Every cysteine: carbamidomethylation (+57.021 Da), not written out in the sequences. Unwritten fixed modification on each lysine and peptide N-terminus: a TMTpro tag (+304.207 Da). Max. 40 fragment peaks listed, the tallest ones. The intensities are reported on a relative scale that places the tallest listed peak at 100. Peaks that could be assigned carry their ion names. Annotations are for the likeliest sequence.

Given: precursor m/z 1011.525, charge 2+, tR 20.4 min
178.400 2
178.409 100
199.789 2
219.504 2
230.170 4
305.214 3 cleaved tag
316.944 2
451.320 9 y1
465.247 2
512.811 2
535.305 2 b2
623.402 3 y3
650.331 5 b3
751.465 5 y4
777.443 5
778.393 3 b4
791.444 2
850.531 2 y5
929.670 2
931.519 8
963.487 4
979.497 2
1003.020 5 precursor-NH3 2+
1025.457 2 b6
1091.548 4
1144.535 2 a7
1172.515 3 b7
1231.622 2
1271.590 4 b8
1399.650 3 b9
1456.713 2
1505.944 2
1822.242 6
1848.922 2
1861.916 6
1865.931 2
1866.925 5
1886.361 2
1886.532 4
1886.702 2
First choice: ETDQSCFVQTAK (prob. 99%)
Mods: only the fixed ones
Formula: C74[13C]14H142N18[15N]4O29S
Monoisotopic mass: 2021.0385 Da
Explained intensity: 22%
From protein: E3 ubiquitin-protein ligase TRIM36 (TRIM36, Q9NQ86)
Species: Homo sapiens
Measured neutral mass: 2021.035 Da

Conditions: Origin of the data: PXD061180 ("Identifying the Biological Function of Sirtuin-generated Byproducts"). Sample organism: Homo sapiens. Conditions of this sample: strain: HCT116; material: cell lysate; extract: soluble fraction after 48-58 °C heat gradient; multiplexed treatments: water control, O-acetyl-ADP-ribose, ADP-ribose, nicotinamide, NAD, AMP (1 mM each). The peptides come from proteins digested with trypsin. Spectra from Orbitrap Fusion Lumos, fragmentation method HCD.